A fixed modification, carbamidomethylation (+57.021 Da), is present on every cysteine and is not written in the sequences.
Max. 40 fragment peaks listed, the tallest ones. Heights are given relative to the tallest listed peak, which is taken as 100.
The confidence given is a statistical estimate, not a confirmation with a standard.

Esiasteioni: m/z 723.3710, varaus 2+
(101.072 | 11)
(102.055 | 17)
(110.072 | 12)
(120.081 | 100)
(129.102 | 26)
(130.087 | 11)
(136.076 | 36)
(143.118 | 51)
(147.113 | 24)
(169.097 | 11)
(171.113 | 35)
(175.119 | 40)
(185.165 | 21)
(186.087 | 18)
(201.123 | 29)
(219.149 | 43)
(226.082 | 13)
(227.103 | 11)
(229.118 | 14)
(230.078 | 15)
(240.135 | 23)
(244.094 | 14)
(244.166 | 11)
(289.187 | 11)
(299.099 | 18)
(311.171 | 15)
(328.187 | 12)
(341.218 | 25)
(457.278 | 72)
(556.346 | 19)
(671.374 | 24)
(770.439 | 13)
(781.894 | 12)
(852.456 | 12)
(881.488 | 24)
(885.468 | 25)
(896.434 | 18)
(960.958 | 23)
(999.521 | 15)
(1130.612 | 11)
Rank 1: GLENFDVDVPAAAK (confident)
PTMs: none
Calculated monoisotopic mass: 1444.7198 Da
Mass error: +5.3 ppm
Explained intensity: 57%
Backbone bonds with an ion: 8 of 13
Measured neutral mass: 1444.727 Da
Stretches of unproven order: G1-L2, E3-F5, P10-A11
Annotation: 147.113: y1 +K | 289.187: y3 +AA | 457.278: y5 +PA | 556.346: y6 +V | 671.374: y7 +D | 770.439: y8 +V | 885.468: y9 +D | 171.113: b2 +GL | 129.102: y1-H2O | 130.087: y1-NH3 | 201.123: y2-NH3 | 143.118: a2 | 169.097: int PA | 226.082: int EN-H2O | 240.135: int PAA | 244.094: int EN | 311.171: int PAAA | 102.055: E immonium | 120.081: F immonium

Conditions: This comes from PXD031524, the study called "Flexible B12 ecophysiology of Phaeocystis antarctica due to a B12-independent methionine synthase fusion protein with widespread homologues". Organism(s): Phaeocystis antarctica. Digestion enzyme: trypsin. Spectrometer: Q Exactive.